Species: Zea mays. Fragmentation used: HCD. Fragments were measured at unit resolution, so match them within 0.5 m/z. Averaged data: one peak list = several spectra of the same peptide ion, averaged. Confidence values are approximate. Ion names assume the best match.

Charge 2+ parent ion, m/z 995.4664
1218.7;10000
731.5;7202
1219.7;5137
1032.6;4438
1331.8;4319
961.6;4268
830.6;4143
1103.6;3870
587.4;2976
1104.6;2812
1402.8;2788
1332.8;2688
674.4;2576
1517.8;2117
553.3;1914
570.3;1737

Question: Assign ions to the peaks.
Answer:
mz,ion
570.3,b5-18
674.4,y6
731.5,y7
830.6,y8
961.6,y9
1032.6,y10
1103.6,y11
1104.6,y11 isotope
1218.7,y12
1219.7,y12 isotope
1331.8,y13
1332.8,y13 isotope
1402.8,y14
1517.8,y15

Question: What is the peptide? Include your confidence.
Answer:
* TENQDAIDAAMVGMLADPK: 99%

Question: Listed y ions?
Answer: y6, y7, y8, y9, y10, y11, y12, y13, y14 and y15.

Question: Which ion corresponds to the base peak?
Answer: The signal at m/z 1218.7 is annotated y12: the last 12 residues (DAAMVGMLADPK), charge 1+.

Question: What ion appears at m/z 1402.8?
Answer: m/z 1402.8 is assigned as y14, that is, the last 14 residues (AIDAAMVGMLADPK), charge 1+.